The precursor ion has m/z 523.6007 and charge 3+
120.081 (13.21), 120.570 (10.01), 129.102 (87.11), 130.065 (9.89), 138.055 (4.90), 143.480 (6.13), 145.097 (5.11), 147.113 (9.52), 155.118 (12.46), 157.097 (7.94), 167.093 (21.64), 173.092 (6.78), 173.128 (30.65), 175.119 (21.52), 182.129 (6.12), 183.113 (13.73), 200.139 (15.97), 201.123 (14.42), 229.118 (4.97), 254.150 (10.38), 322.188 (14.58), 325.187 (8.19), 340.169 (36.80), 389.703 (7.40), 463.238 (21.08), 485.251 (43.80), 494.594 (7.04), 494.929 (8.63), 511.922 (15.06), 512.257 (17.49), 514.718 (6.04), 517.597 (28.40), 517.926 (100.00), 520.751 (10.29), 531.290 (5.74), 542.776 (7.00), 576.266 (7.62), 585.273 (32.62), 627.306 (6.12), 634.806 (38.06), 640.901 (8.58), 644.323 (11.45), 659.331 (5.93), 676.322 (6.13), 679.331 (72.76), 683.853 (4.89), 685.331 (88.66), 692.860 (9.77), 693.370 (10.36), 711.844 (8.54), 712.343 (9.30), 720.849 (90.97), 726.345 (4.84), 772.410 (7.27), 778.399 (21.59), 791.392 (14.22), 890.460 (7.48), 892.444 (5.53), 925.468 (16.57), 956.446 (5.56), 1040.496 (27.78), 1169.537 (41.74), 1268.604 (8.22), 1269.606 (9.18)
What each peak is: precursor-NH3^3 = 517.93, y(11)^2 = 720.85, y(10)^2 = 685.33, y(4) = 679.33, y(3) = 485.25, y(8) = 1169.54, y(9)^2 = 634.81, y(4)^2 = 340.17, y(8)^2 = 585.27, internal TV-CO = 173.13, precursor-H2O^3 = 517.60, y(7) = 1040.50, y(5) = 778.40, y(1) = 175.12, y(6)^2 = 463.24, y(6) = 925.47, b(2) = 200.14, y(2) = 322.19, internal TV = 201.12, b(7) = 791.39, b(2)-NH3 = 183.11, imm(F) = 120.08, b(6) = 644.32, y(7)^2 = 520.75, y(11)-H2O^2 isotope = 712.34, y(9) isotope = 1269.61, y(11)-H2O^2 = 711.84, y(9) = 1268.60, y(8)-H2O^2 = 576.27, b(8) = 890.46, y(5)^2 = 389.70, b(9)^2 = 542.78, internal AT = 173.09, y(10)-H2O^2 = 676.32, b(2)-H2O = 182.13, internal AT-CO = 145.10, internal VE = 229.12
Sequences that fit:
  KATVEDFVH[Carbamidomethyl]YFR (fairly confident)
Modifications: carbamidomethylation on H9; Formula: C73H105N19O20; Calculated mass: 1567.7783 Da; Precursor error: +1.2 ppm; Intensity explained: 74%; Protein match: Condensin complex subunit dpy-26 (dpy-26, G5EGE9); Location: 784-795; Protein's organism: Caenorhabditis elegans; Observed mass: 1567.780 Da

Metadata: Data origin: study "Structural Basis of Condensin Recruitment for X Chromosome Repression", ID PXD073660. The origin of the sample is Caenorhabditis elegans. The study asks how the C. elegans dosage compensation condensin IDC is recruited to the X chromosomes and identifies SDC-3 as an adaptor binding the DPY-27 elbow. Purified recombinant condensin IDC subcomplexes and SDC-3 fragments were cross-linked with BS3 and analysed by cross-linking mass spectrometry to support cryo-EM structural modelling. Sample conditions: treatment: BS3 cross-linking; dose: 0.5 mM BS3; extract: in-gel trypsin digest of cross-linked bands. Protein digestion was performed with trypsin. Instrument for these spectra: Orbitrap Ascend.